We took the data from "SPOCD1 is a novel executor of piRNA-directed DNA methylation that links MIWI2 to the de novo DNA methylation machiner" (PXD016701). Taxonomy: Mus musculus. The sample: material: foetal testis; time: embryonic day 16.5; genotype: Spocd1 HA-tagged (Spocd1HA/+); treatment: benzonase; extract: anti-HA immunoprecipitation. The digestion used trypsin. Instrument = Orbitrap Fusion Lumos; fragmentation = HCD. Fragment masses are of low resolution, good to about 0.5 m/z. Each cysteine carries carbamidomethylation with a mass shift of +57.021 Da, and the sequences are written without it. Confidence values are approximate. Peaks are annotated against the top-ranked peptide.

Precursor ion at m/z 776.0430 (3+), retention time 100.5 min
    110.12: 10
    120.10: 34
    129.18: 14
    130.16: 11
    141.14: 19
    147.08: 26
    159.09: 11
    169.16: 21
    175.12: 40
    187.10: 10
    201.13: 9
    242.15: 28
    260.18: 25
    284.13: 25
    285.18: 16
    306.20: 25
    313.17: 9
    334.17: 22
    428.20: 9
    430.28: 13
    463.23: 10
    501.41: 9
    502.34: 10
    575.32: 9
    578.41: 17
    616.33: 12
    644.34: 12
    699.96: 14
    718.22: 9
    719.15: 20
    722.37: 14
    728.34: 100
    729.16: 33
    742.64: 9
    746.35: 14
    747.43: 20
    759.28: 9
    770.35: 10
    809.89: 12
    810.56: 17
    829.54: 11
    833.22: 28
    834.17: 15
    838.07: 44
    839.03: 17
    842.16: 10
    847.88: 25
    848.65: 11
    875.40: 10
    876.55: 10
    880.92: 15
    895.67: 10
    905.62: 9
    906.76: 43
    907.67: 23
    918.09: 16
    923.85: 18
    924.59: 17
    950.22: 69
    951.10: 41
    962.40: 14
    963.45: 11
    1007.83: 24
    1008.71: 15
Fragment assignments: 147.08 (y1) | 260.18 (y2) | 430.28 (y4) | 501.41 (y5) | 746.35 (y7) | 875.40 (y8) | 962.40 (y9) | 833.22 (y15++) | 906.76 (y16++) | 950.22 (y17++) | 1007.83 (y18++) | 313.17 (b4) | 428.20 (b5) | 129.18 (y1-H2O) | 644.34 (b7-H2O) | 759.28 (b8-NH3) | 242.15 (b3 or y2-H2O) | 728.34 (y20+++ or y7-H2O) | 770.35 (p-H2O+++) | 120.10 (F immonium) | 963.45 (y9 isotope)
Interpretation: SGPADSFNDRVFASEMNAGIIK
Confidence: firm, 99%
Mods: none
Theoretical neutral mass: 2325.1059 Da
Precursor error: +0.5 ppm
Matched intensity: 41%
Cleavages seen: 11 of 21
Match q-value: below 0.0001
Neutral mass: 2325.107 Da
Stretches of unproven order: S1-A4, N8-A13, M16-N17, G19-I20